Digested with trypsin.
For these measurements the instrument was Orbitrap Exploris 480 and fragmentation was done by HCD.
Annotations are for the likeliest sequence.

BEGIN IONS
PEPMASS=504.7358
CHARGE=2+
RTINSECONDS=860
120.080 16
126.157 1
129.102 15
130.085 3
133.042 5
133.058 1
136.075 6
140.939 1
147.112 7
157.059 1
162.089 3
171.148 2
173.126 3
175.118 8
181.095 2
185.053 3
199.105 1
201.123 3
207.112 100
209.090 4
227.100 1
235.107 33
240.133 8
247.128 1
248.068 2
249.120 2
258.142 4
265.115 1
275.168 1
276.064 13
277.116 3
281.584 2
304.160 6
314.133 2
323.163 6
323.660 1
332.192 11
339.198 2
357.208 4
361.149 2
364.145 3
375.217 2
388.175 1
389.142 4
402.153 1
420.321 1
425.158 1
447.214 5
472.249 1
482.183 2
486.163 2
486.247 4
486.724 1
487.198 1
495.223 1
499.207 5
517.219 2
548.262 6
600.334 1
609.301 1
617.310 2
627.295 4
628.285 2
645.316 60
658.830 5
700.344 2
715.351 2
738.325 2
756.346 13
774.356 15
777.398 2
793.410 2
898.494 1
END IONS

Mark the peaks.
{"y1 +K": 147.112, "y2 +Q": 275.168, "y3 +G": 332.192, "y4 +D": 447.214, "y5 +T": 548.262, "y6 +P": 645.316, "y6 2+": 323.163, "y7 +E": 774.356, "b2 +SF": 235.107, "b3 +E": 364.145, "y1-H2O": 129.102, "y1-NH3": 130.085, "y2-NH3": 258.142, "y6-H2O": 627.295, "y6-NH3": 628.285, "y7-H2O": 756.346, "a2": 207.112, "int PT-H2O": 181.095, "int PT": 199.105, "int EP-H2O": 209.090, "int EP": 227.100, "int FE-CO": 249.120, "int FE": 277.116, "int PTD": 314.133, "int PTDGQ": 499.207, "immonium F": 120.080}

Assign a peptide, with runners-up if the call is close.
SFEPTDGQK
Assignment confidence: very high, 99%